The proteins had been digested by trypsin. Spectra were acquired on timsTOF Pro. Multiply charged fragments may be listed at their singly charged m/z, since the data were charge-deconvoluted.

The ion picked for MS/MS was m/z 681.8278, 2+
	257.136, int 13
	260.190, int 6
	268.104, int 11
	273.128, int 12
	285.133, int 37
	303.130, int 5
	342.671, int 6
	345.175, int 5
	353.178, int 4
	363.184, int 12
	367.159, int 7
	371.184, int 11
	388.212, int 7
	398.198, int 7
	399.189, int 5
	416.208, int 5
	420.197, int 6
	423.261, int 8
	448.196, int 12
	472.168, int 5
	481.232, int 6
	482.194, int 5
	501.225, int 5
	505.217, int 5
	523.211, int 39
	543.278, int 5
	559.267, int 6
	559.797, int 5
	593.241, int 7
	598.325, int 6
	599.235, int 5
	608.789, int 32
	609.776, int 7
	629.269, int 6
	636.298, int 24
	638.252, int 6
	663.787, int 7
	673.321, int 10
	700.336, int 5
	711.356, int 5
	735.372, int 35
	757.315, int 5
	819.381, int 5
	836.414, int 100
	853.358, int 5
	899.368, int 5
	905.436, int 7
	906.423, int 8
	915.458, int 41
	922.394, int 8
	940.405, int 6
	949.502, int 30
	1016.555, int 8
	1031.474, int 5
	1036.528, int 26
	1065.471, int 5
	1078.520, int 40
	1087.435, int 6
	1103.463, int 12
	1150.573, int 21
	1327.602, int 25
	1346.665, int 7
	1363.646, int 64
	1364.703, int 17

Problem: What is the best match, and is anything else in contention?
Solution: FHYGFNSSYLK [firm, 99%]

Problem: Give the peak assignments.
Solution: 257.136 = a_2, 285.133 = b_2, 420.197 = a_3, 423.261 = y_3, 448.196 = b_3, 505.217 = b_4, 673.321 = parent-NH3++, 711.356 = y_6, 853.358 = b_7, 915.458 = y_8, 922.394 = b_8-H2O, 940.405 = b_8, 1078.520 = y_9, 1103.463 = b_9

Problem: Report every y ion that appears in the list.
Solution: y3, y6, y8 and y9.